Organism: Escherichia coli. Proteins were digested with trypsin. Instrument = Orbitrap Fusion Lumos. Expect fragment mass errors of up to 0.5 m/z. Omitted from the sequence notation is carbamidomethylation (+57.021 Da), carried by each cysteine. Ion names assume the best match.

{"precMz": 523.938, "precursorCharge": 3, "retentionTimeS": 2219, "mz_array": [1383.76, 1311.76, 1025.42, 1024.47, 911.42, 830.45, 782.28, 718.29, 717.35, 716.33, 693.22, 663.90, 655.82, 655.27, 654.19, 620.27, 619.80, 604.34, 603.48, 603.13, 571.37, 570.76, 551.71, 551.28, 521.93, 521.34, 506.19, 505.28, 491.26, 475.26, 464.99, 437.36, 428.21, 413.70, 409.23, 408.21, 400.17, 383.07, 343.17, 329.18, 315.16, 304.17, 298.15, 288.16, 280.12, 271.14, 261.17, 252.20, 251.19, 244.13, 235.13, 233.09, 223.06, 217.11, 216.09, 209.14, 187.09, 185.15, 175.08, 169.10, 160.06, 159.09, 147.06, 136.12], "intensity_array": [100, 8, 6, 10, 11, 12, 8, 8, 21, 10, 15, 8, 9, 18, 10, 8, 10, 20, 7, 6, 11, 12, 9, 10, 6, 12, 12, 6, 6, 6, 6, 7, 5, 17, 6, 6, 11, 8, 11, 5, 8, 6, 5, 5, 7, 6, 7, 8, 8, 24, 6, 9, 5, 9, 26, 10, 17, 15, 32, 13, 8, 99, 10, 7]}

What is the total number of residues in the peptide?
A total of 14 residues.

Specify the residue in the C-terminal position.
Arginine, symbol R.

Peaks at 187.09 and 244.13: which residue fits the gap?
Between the peaks lies a gap of 57.04, matching glycine (G), for which the residue mass is 57.02.

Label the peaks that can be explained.
159.09,a2
169.10,b2-H2O
175.08,y1
187.09,b2
216.09,a3
244.13,b3
304.17,y2
400.17,y3-H2O or y6++
464.99,y7++
521.34,y8++
570.76,y9++
663.90,y11++
911.42,y7-NH3
1024.47,y8-NH3
1025.42,y8-NH3 13C
1383.76,y12

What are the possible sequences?
SVGGEVIEQPRNER (secure, 99%)